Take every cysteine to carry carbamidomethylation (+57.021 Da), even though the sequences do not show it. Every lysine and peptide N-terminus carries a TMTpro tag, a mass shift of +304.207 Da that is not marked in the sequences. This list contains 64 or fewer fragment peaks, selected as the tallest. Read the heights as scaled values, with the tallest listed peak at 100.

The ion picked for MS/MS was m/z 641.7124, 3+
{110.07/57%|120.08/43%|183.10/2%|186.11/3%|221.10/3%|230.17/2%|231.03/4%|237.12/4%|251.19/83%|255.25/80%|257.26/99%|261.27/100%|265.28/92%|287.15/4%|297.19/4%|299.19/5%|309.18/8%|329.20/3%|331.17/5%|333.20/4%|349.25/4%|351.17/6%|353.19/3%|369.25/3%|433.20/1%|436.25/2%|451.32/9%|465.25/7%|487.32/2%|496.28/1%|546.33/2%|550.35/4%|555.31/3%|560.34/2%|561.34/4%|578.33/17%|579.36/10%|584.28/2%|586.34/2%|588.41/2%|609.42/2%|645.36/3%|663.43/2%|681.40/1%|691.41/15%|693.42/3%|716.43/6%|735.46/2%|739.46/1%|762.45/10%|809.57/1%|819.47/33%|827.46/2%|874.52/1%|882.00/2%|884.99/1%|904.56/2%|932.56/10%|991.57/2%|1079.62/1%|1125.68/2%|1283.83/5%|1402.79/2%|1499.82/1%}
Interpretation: CLLAGLFQHQK
Probability correct: 0.99
PTMs: only the fixed ones
Formula: C75[13C]14H145N19[15N]4O21S
Error: +5.0 ppm
Backbone bonds with an ion: 9 of 10
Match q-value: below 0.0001
Observed mass: 1922.115 Da
Order taken from the database: H9-Q10
Assignments:
110.07  Imm-H
120.08  Imm-F
819.47  b5+
578.33  b2+
691.41  b3+
932.56  b6+
762.45  b4+
451.32  y1+
465.25  b1+
716.43  y3+
827.46  y4-NH3+
904.56  a6+
991.57  y5+
496.28  y5++
1079.62  b7+

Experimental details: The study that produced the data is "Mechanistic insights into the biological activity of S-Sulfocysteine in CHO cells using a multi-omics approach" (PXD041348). Organism(s): Cricetulus griseus. Sample conditions: run type: fraction series; strain: CHO-K1 GS; material: cells; extract: tryptic peptides, high pH reversed-phase fraction; fraction: fraction 4. Proteins were cut into peptides with trypsin. Run on timsTOF Pro.